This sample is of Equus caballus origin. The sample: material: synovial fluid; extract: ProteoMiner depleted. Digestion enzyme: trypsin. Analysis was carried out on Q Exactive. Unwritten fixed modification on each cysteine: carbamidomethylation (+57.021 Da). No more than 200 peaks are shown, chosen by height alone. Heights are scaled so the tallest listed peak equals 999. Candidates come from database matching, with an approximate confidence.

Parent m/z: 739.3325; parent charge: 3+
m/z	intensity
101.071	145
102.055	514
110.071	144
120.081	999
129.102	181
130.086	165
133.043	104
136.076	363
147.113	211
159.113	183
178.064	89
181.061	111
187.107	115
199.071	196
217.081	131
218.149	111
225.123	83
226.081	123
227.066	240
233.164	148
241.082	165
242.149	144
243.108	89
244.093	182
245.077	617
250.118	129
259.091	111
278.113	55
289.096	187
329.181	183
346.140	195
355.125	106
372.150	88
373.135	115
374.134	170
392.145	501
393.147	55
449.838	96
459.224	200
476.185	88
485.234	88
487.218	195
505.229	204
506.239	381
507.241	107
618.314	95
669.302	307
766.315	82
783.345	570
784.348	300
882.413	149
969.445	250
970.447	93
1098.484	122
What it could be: {"EDFILQNEEESVNYCQAK": "99%"}
Share of listed intensity explained: 87%
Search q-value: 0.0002
Stretches of unproven order: E1-D2, Q6-E9, C15-Q16
Assigned peaks:
147.113 y1
218.149 y2
506.239 y4
669.302 y5
783.345 y6
882.413 y7
969.445 y8
1098.484 y9
245.077 b2
392.145 b3
505.229 b4
618.314 b5
129.102 y1-H2O
130.086 y1-NH3
329.181 y3-NH3
766.315 y6-NH3
227.066 b2-H2O
374.134 b3-H2O
487.218 b4-H2O
102.055 a1
217.081 a2
159.113 SV-CO internal
187.107 SV internal
226.081 NE-H2O internal
241.082 EE-H2O internal
242.149 LQ internal
243.108 QN internal
244.093 NE internal
250.118 NY-CO internal
259.091 EE internal
278.113 NY internal
289.096 CQ internal
355.125 NEE-H2O internal
372.150 QNE internal
373.135 NEE internal
485.234 LQNE internal
101.071 imm. Q
120.081 imm. F
133.043 imm. C(cam)
136.076 imm. Y
393.147 b3 iso1
507.241 y4 iso1
784.348 y6 iso1
970.447 y8 iso1